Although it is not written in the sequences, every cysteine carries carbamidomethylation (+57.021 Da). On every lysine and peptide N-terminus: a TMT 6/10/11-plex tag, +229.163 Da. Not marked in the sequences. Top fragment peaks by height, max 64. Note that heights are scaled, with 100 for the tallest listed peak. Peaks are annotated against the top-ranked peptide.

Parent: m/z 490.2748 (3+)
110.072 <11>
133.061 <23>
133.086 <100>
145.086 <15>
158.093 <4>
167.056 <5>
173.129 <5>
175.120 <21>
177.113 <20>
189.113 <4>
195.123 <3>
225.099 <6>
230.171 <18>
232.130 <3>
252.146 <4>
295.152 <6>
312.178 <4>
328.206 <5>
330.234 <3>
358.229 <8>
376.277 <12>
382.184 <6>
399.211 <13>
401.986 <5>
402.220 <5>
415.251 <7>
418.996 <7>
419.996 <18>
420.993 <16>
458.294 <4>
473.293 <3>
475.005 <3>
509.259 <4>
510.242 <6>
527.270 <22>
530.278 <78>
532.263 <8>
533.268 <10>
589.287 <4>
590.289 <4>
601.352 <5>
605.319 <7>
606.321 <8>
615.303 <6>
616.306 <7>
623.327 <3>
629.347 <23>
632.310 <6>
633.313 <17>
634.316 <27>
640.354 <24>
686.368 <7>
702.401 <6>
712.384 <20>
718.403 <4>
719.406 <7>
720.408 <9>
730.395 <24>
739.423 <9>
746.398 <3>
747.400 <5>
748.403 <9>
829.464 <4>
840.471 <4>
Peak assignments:
175.120 y1
312.178 y2
399.211 y3
527.270 y4
640.354 y5
739.423 y6
840.471 y7
358.229 b1
415.251 b2
530.278 b3
629.347 b4
730.395 b5
829.464 b6
158.093 y1-NH3
295.152 y2-NH3
382.184 y3-NH3
509.259 y4-H2O
510.242 y4-NH3
623.327 y5-NH3
712.384 b5-H2O
330.234 a1
601.352 a4
702.401 a5
225.099 int(SH)
110.072 Imm-H
230.171 tag ion
Peptide call: QGN(+0.98)VTVIQSHR, probability 0.99
PTMs: deamidation on N3
Elemental formula: C59[13C]4H106N19[15N]O20
Backbone bonds with an ion: 10 of 10
Protein: Integrin alpha-2 (Itga2, Q62469)
Species: Mus musculus
Measured neutral mass: 1467.803 Da

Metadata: The sample was taken from Mus musculus. Sample details: strain: C57BL/6J; material: pancreatic islets.